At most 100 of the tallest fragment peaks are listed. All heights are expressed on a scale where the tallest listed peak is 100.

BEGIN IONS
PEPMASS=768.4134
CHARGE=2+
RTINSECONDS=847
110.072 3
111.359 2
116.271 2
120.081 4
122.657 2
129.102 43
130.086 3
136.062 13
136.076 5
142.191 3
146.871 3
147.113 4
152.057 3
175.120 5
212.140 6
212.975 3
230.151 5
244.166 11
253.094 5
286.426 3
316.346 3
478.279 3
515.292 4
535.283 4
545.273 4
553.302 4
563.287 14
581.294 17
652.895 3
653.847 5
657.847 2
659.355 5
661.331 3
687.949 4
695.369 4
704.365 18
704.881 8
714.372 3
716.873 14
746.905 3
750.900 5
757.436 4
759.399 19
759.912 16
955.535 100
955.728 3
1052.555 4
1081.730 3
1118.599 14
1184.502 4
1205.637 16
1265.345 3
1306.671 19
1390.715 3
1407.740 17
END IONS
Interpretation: KTTSYPTPRPYPK 0.99
PTMs: none
Molecular formula: C71H110N18O20
Calculated monoisotopic mass: 1534.8144 Da
Explained intensity: 73%
Backbone bonds with an ion: 8 of 12
Source protein: Claudin-1 (CLDN1, O95832)
Organism: Homo sapiens
Observed mass: 1534.812 Da
Marked peaks: 129.102: y1-H2O | 130.086: y1-NH3 | 136.076: immonium Y | 147.113: y1 | 212.140: b2-H2O | 230.151: b2 | 244.166: y2 | 478.279: y8++ | 553.302: a5 | 563.287: b5-H2O | 581.294: b5 | 653.847: y11++ | 661.331: b6-NH3 | 695.369: b12++ | 704.365: y12++ | 757.436: y6 | 759.399: p-H2O++ | 759.912: p-NH3++ | 955.535: y8 | 1118.599: y9 | 1205.637: y10 | 1306.671: y11 | 1390.715: y12-NH3 | 1407.740: y12

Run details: This sample is of Homo sapiens origin. Experimental condition: run type: fraction series; strain: Hep3B; material: cells; health: hepatocellular carcinoma; method: Q Exactive, data-dependent LC-MS/MS; fraction: fraction 3. Fragmented using HCD.